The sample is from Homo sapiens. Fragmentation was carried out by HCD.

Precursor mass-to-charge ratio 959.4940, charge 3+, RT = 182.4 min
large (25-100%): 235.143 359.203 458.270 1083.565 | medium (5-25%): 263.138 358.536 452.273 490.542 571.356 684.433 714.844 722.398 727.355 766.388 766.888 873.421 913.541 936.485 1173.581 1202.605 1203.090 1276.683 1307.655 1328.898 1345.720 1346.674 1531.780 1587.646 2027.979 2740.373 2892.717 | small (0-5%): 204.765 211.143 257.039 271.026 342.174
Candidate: YVPLPTYHNLFPDSM(ox)TATQLLVPSR (confidence 90%)
Modifications: oxidation on M15
Chemical formula: C132H202N32O38S
Monoisotopic mass: 2875.4579 Da
Taxon: Homo sapiens
Observed mass: 2875.460 Da
Stretches of unproven order: Y1-V2, P3-L4, P5-F11, P12-A17, T18-Q19, P23-R25
Matched peaks: 359.203 -> y3 | 458.270 -> y4 | 235.143 -> a2 | 1531.780 -> y14 | 913.541 -> y8 | 263.138 -> b2 | 571.356 -> y5 | 1307.655 -> y23++ | 766.888 -> y14++ isotope | 1202.605 -> y21++ | 684.433 -> y6 | 1345.720 -> b11 | 766.388 -> y14++ | 342.174 -> y3-NH3 | 211.143 -> int. PL